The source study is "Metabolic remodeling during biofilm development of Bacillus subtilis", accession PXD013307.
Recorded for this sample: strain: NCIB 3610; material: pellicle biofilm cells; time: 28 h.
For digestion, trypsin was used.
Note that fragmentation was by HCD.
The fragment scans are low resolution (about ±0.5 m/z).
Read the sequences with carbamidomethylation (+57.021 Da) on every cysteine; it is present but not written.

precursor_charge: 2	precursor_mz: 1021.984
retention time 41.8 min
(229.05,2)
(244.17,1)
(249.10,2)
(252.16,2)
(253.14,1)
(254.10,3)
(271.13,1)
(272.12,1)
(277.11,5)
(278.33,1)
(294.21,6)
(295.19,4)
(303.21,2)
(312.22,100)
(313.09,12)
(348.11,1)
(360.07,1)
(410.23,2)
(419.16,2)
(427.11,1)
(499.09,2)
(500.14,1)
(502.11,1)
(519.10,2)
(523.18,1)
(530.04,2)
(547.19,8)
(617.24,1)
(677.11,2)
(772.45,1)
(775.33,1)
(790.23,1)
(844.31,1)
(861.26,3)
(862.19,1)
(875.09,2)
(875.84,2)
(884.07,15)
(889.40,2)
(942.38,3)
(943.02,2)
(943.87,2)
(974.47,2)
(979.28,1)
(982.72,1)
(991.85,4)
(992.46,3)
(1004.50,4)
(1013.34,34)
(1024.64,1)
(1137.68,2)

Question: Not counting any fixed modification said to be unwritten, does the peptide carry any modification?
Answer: Negative.

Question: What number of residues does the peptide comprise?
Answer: It has 16 residues.

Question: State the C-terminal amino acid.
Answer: R (arginine).

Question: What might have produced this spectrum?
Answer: FENRPMMYIALSYDHR
Probability correct: 0.99

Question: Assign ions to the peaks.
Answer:
  249.10 a2
  277.11 b2
  294.21 y2-H2O
  312.22 y2
  410.23 y3-NH3
  530.04 b4-NH3
  547.19 b4
  861.26 y7
  862.19 y7 iso1
  884.07 y14^2
  1013.34 precursor-H2O^2
  1137.68 y9